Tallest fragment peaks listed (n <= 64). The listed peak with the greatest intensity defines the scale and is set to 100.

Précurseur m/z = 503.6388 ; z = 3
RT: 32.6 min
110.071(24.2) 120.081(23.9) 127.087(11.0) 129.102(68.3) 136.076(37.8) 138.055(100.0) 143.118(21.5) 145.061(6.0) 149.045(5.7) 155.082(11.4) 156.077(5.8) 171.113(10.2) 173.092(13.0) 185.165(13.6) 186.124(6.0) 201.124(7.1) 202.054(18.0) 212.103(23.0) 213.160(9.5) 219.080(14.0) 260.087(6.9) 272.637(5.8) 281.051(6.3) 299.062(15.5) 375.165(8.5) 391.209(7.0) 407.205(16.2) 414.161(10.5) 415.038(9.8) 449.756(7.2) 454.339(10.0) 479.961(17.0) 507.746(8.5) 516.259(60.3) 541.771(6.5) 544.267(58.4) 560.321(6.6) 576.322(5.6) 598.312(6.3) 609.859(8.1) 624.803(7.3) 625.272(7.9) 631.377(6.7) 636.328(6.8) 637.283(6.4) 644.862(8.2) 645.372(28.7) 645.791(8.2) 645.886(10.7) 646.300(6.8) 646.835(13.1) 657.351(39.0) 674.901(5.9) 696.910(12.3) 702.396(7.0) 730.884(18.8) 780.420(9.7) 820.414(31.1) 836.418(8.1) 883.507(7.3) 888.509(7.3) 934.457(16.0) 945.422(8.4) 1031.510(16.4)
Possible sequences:
#1 VTRRIPAEGRVALA	possible, 60%
#2 anything else	possible, 40%
Precursor neutral mass: 1507.895 Da
Fragment matches:
883.507  y9
201.124  b2
645.886  y12-H2O²⁺
696.910  y13-NH3²⁺
560.321  b10-NH3²⁺
609.859  b11-NH3²⁺
645.372  b12-NH3²⁺

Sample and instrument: Species listed for the study: Escherichia coli and Homo sapiens. Experimental condition: strain: A549; material: cells. Keep in mind that nobody digested this sample with a protease before measuring it. How were the spectra acquired? On Orbitrap Exploris 480, using HCD.